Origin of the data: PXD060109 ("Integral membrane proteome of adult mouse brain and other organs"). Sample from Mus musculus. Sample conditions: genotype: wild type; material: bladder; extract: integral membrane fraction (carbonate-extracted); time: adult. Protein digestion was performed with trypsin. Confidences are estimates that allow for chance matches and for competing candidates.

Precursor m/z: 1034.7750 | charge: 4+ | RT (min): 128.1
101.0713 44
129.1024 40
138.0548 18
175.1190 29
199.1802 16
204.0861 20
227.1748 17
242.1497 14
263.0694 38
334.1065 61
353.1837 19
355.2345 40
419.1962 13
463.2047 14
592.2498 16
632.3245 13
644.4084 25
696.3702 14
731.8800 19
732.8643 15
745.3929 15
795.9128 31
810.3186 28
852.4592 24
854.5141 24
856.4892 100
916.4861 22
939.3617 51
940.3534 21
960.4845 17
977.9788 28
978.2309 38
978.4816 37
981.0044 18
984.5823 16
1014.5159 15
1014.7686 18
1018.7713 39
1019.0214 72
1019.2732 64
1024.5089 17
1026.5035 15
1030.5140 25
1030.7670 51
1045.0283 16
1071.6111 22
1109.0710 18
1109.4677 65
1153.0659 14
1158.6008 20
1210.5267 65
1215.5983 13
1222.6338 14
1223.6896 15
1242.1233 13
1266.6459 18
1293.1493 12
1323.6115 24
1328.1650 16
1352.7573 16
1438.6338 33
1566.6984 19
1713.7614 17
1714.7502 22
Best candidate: KVHEEEIRELQAQLQEQQVQVEM(ox)DMSKPDLTAALR (prob. 0.45); else KVHEEEIRELQAQLQEQQVQVEMDM(ox)SKPDLTAALR (prob. 0.40)
The site of the modification is ambiguous.
Protein's organism: Mus musculus
Neutral mass: 4135.071 Da
Peak labels, taking the likeliest candidate:
ion	m/z
imm. Q	101.0713
y1	175.1190
internal DMS	334.1065
y6	644.4084
b11++	696.3702
b12++	731.8800
y13++	732.8643
b13++	795.9128
b14++	852.4592
y8	856.4892
b15++	916.4861
y17++	960.4845
y33++++	977.9788
y33++++ isotope	978.2309
y33++++ 2nd isotope	978.4816
b16++	981.0044
y9	984.5823
precursor-CH4SO++++	1018.7713
precursor-CH4SO++++ isotope	1019.0214
precursor-CH4SO++++ 2nd isotope	1019.2732
y18++	1024.5089
precursor-NH3++++	1030.5140
precursor-NH3++++ isotope	1030.7670
b17++	1045.0283
y10	1071.6111
b18++	1109.0710
y20++	1153.0659
b19++	1158.6008
b20++	1222.6338
b22-NH3++	1328.1650
Probably co-isolated: LLQFQDLTGIESMEQC(cam)R, charge 2, m/z 1034.50; its peaks: b2 227.1748, b3 355.2345, y3 463.2047, y4 592.2498, b6 745.3929, y6 810.3186, y7 939.3617, y9 1109.4677, y10 1210.5267, y11 1323.6115, y12 1438.6338, y13 1566.6984, y14 1713.7614